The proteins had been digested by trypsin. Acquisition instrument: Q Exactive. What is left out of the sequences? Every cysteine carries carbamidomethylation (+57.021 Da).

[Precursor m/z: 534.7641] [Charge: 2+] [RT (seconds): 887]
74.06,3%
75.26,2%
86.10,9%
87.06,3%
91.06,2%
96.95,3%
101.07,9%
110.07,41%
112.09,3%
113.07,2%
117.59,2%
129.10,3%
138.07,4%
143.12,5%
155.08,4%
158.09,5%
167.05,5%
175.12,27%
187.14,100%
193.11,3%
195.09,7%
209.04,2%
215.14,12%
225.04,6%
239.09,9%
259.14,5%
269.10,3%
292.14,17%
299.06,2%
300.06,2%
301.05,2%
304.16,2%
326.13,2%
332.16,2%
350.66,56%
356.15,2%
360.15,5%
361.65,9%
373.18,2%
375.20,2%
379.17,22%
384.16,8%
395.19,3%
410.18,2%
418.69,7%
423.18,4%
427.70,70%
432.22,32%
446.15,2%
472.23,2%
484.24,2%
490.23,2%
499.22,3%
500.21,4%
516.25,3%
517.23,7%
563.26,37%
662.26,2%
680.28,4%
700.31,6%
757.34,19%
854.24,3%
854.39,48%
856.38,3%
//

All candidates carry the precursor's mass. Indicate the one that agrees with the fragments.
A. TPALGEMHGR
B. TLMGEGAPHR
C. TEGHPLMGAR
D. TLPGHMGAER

The answer is TLPGHMGAER, option D. Series b and y, matched ions: 2 for A, 5 for B, 2 for C and 13 for D.

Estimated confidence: 99%
Matched peaks: {"74.06": "a_1", "86.10": "Imm-L/I", "110.07": "Imm-H", "112.09": "Imm-R-NH3", "155.08": "internal-PG", "158.09": "y_1-NH3", "175.12": "y_1", "187.14": "a_2", "195.09": "internal-GH", "215.14": "b_2", "269.10": "internal-HM", "292.14": "internal-PGH", "304.16": "y_2", "326.13": "internal-GHM", "350.66": "y_6²⁺", "375.20": "y_3", "379.17": "y_7²⁺", "418.69": "y_8-H2O²⁺", "423.18": "internal-PGHM", "427.70": "y_8²⁺", "432.22": "y_4", "484.24": "y_9²⁺", "563.26": "y_5", "700.31": "y_6", "757.34": "y_7", "854.39": "y_8"}